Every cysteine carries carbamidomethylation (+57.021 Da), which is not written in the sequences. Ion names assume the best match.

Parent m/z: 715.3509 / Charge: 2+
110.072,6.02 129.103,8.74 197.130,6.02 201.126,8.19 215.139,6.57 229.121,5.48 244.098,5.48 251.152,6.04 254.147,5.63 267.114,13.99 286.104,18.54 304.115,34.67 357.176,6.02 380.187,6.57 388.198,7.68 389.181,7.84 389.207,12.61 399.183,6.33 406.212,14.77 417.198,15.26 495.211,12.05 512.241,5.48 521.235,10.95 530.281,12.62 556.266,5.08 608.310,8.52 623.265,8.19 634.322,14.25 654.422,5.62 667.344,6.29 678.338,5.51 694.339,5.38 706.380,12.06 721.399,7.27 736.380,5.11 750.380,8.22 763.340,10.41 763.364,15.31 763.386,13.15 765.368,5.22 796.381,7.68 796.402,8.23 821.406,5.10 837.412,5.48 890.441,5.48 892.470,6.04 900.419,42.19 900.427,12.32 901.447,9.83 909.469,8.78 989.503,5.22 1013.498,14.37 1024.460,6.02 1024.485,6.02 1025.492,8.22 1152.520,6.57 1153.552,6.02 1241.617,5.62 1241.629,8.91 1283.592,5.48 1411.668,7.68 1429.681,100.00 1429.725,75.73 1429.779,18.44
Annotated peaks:
  304.115 b3
  286.104 b3-H2O
  763.364 y6
  417.198 b4
  406.212 y3
  1013.498 y8
  634.322 y5
  530.281 b5
  900.427 y7
  521.235 y4
  909.469 b8
  129.103 y1-H2O
  389.181 y3-NH3
  388.198 y3-H2O
  796.381 b7
  399.183 b4-H2O
  667.344 b6
  110.072 Imm-H
  357.176 internal IDQ
  1024.485 b9
  1241.617 y10
  1283.592 b11
Candidate: TSDLIHEIDQMK 99%
Molecular formula: C60H100N16O22S; Share of listed intensity explained: 32%; Bonds covered: 9 of 11; Residues whose order the peaks leave open: T1-S2, Q10-M11

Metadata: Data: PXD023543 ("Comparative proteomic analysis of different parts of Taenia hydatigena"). Organism: Taenia hydatigena. Protein digestion was performed with trypsin. For these measurements the instrument was TripleTOF 5600.